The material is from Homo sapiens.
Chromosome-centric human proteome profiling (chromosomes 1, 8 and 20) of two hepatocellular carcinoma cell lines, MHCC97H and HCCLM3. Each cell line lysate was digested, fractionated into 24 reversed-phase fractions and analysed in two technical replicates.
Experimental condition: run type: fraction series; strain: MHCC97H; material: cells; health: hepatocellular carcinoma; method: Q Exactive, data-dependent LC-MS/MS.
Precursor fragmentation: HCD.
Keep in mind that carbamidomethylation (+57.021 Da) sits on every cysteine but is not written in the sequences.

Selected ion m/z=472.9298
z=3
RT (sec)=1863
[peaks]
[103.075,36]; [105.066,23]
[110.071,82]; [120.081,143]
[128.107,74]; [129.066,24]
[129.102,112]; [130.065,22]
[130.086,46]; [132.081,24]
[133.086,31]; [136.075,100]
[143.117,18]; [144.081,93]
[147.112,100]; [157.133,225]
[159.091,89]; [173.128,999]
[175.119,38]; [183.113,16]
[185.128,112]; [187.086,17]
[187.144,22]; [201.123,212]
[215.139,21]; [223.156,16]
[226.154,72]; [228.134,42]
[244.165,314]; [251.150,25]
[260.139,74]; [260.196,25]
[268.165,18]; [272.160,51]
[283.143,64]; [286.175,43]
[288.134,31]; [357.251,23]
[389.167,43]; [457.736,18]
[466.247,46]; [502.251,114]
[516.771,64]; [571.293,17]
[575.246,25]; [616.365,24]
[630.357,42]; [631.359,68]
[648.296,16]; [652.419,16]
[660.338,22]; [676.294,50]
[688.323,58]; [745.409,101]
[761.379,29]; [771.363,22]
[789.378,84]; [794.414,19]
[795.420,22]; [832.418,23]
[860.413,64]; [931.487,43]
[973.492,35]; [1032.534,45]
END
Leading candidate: SIAITWGGHHIPK
Confidence: very strong, 99%
Lower-ranked matches: n/a
Molecular formula: C66H101N19O16; Precursor error: +0.1 ppm; Share of listed intensity explained: 67%; Cleavages seen: 8 of 12; Species: Homo sapiens; Residues the ladder does not order: S1-I2, G7-H10
Assigned peaks: {"y1": 147.11, "y2": 244.17, "y3": 357.25, "y7": 745.41, "y8": 931.49, "y8++": 466.25, "y9": 1032.53, "y9++": 516.77, "b2": 201.12, "b3": 272.16, "y1-H2O": 129.10, "y1-NH3": 130.09, "y2-H2O": 226.15, "y8-NH3++": 457.74, "b2-H2O": 183.11, "a2": 173.13, "int(IA-CO)": 157.13, "int(IA)": 185.13, "int(IT-CO)": 187.14, "int(IT)": 215.14, "int(HI-CO)": 223.16, "int(HI)": 251.15, "int(TW-CO)": 260.14, "int(AIT-H2O)": 268.17, "int(AIT)": 286.18, "int(TW)": 288.13, "int(GGHH)": 389.17, "imm. H": 110.07, "imm. W": 159.09}